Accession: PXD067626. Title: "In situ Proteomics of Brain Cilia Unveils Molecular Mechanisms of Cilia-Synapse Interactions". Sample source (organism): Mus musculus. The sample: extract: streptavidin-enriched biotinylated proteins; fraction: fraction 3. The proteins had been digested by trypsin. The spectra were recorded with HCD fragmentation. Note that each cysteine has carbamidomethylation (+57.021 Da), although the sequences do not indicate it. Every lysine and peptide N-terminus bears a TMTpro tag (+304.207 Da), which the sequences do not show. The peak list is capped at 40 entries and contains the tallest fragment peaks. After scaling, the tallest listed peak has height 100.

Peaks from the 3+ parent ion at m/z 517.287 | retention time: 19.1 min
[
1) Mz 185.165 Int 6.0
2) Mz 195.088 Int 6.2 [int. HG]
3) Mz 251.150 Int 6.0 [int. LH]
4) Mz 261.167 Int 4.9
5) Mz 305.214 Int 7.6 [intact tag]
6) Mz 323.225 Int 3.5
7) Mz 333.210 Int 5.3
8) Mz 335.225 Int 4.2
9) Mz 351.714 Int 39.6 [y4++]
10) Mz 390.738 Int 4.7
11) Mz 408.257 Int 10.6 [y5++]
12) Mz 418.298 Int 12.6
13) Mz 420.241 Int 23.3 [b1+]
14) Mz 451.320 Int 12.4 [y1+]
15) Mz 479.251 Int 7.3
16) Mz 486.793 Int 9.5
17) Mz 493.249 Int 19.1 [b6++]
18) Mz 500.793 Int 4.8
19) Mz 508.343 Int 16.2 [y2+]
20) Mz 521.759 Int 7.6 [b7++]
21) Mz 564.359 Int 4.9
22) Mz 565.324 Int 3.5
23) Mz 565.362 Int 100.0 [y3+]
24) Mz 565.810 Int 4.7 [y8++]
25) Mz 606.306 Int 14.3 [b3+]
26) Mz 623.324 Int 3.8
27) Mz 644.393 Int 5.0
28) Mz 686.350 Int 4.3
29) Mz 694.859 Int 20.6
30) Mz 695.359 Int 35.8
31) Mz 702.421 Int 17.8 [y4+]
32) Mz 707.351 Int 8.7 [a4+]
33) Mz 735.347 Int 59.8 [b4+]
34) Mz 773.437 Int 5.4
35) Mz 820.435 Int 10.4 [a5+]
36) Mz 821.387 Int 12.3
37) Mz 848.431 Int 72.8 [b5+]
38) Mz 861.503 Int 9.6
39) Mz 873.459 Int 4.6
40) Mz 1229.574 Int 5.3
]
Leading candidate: N[Deamidated]GEELHGGK (confidence 99%)
Bonds covered: 7 of 8
Protein's organism: Mus musculus